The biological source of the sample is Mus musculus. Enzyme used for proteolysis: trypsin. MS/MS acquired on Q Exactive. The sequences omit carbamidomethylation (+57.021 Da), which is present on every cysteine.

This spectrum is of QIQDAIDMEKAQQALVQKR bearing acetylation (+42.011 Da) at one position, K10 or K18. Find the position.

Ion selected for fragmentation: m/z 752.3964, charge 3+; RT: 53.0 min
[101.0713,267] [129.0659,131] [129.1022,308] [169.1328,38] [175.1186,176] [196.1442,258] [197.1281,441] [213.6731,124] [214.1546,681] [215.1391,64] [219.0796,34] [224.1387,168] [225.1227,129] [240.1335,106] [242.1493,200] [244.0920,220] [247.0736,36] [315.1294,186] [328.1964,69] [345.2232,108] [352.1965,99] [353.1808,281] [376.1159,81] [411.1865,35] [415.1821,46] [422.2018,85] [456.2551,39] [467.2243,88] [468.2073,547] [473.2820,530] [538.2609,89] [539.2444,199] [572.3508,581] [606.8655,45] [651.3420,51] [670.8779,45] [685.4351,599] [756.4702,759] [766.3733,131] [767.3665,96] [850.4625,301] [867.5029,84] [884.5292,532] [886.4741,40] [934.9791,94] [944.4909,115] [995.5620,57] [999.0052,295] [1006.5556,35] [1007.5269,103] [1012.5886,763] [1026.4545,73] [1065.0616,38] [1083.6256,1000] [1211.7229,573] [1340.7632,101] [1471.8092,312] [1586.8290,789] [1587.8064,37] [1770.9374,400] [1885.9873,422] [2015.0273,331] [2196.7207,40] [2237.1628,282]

The answer is K18, corresponding to QIQDAIDMEKAQQALVQK(+42.01)R. Checked against y_6 at 756.4702, y_8 at 1012.5886 and y_9 at 1083.6256: K18 fits, no fit for K10.

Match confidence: confident, 99%
Interpreted peaks: 175.1186 is y_1; 345.2232 is y_2; 473.2820 is y_3; 572.3508 is y_4; 685.4351 is y_5; 756.4702 is y_6; 884.5292 is y_7; 1012.5886 is y_8; 1083.6256 is y_9; 1211.7229 is y_10; 1340.7632 is y_11; 1471.8092 is y_12; 1586.8290 is y_13; 850.4625 is y_14²⁺; 1770.9374 is y_15; 1885.9873 is y_16; 1007.5269 is y_17²⁺; 242.1493 is b_2; 328.1964 is y_2-NH3; 456.2551 is y_3-NH3; 867.5029 is y_7-NH3; 995.5620 is y_8-NH3; 934.9791 is y_16-NH3²⁺; 999.0052 is y_17-NH3²⁺; 224.1387 is b_2-H2O; 225.1227 is b_2-NH3; 352.1965 is b_3-H2O; 353.1808 is b_3-NH3; 467.2243 is b_4-H2O; 468.2073 is b_4-NH3; 538.2609 is b_5-H2O; 539.2444 is b_5-NH3; 651.3420 is b_6-H2O; 766.3733 is b_7-H2O; 1026.4545 is b_9-H2O; 101.0713 is a_1; 214.1546 is a_2; 219.0796 is internal DM-CO; 244.0920 is internal QD; 247.0736 is internal DM; 315.1294 is internal QDA; 376.1159 is internal DME; 415.1821 is internal DAID